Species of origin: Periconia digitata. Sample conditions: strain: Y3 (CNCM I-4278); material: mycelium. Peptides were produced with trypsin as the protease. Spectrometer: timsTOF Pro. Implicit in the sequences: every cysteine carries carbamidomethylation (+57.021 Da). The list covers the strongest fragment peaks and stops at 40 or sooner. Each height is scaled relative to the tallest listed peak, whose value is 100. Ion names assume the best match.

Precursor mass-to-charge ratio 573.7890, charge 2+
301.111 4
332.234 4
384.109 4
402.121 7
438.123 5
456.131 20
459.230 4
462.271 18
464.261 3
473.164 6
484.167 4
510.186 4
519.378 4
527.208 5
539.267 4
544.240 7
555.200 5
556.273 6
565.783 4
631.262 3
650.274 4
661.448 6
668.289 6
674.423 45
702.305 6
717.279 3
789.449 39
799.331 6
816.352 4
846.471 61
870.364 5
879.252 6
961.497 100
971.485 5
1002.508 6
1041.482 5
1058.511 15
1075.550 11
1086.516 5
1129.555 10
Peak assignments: y(4) 462.271, y(6) 674.423, y(7) 789.449, y(8) 846.471, y(9) 961.497, b(3) 301.111, b(5) 473.164, b(8) 816.352, y(10)-NH3 1058.511, b(5)-NH3 456.131, b(6)-NH3 555.200, b(7)-NH3 668.289, b(8)-NH3 799.331, b(9)-NH3 870.364, internal NDGD 402.121
Peptide call: ANDGDVLMAIK (99%)
Calculated mass: 1145.5751 Da
Precursor error: -10.1 ppm
Explained intensity: 73%
Cleavages seen: 6 of 10
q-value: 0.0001
Protein's organism: Periconia digitata
Residues the ladder does not order: A1-N2, V6-L7, A9-K11